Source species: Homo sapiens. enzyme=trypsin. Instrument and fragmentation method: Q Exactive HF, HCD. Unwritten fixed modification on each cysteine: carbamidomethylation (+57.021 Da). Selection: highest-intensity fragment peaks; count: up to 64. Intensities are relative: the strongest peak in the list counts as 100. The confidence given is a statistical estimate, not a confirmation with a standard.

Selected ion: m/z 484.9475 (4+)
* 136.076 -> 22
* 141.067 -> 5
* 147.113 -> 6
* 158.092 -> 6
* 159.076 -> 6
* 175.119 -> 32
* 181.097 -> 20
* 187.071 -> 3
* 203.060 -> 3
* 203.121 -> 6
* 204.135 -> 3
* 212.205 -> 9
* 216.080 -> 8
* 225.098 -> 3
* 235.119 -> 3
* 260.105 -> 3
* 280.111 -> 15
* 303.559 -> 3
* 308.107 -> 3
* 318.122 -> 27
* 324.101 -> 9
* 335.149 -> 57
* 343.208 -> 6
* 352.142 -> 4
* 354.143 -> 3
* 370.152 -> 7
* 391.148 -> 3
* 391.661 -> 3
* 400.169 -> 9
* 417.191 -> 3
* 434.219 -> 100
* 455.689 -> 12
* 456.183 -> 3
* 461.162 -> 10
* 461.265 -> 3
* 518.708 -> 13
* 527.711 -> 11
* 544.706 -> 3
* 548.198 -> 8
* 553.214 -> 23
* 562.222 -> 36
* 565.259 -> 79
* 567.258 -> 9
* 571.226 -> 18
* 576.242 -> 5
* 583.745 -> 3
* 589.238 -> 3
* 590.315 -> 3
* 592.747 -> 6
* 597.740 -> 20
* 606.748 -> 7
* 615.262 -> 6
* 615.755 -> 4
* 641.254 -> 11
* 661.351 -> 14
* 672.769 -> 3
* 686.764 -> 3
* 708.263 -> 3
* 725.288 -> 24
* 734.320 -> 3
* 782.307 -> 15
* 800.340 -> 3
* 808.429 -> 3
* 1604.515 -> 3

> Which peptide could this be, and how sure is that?
YCHSPHQGSSACMVCR [99%]

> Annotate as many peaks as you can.
136.076 imm Y | 141.067 SA-H2O internal | 158.092 y1-NH3 | 159.076 SA internal | 175.119 y1 | 225.098 HS internal | 235.119 PH internal | 260.105 VC internal | 318.122 y2-NH3 | 324.101 b2 | 335.149 y2 | 352.142 b9³⁺ | 391.148 CMV internal | 391.661 b6²⁺ | 417.191 y3-NH3 | 434.219 y3 | 455.689 b7²⁺ | 461.162 b3 | 518.708 b9-H2O²⁺ | 527.711 b9²⁺ | 548.198 b4 | 562.222 b10-H2O²⁺ | 565.259 y4 | 571.226 b10²⁺ | 597.740 b11-H2O²⁺ | 606.748 b11²⁺ | 686.764 b12²⁺ | 708.263 y5-NH3 | 725.288 y5 | 782.307 b6

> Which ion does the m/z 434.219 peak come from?
Ion: y3. m/z: 434.219. Corresponds to the last 3 residues (VCR), charge 1+.